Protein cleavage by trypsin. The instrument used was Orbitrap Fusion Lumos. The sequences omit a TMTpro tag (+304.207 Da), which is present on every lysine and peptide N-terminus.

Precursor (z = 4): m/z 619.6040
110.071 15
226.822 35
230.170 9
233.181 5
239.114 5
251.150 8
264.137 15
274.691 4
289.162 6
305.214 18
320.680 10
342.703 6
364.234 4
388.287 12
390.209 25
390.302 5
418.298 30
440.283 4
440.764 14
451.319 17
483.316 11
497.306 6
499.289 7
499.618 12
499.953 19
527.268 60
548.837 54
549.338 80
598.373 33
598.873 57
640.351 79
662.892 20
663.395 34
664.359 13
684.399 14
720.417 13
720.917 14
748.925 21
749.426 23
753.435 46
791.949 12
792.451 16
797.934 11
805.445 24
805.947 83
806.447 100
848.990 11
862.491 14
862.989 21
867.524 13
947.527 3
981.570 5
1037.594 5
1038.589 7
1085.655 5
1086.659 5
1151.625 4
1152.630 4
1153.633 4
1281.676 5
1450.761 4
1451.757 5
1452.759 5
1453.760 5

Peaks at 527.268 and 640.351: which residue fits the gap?
The observed gap, 113.083, agrees with the residue mass of leucine or isoleucine (L/I), 113.084.

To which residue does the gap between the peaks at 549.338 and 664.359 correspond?
The two peaks differ by 115.021; this matches aspartate (D), residue mass 115.027.

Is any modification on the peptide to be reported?
No, nothing to report.

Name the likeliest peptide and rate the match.
LMDKVENGNIILHTNR
Estimated confidence: confident

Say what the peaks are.
289.16 y2, 390.21 y3, 527.27 y4, 264.14 y4^2, 640.35 y5, 320.68 y5^2, 753.44 y6, 1151.63 y10, 418.30 b1, 549.34 b2, 664.36 b3, 548.84 b4^2, 598.37 b5^2, 662.89 b6^2, 805.45 b9^2, 390.30 a1, 239.11 internal HT, 251.15 internal LH, 364.23 internal ILH, 110.07 imm. H, 305.21 tag ion, 1152.63 y10 iso1, 1153.63 y10 iso2

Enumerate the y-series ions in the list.
y2, y3, y4, y5, y6 and y10.

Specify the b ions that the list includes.
b1, b2, b3, b4, b5, b6 and b9.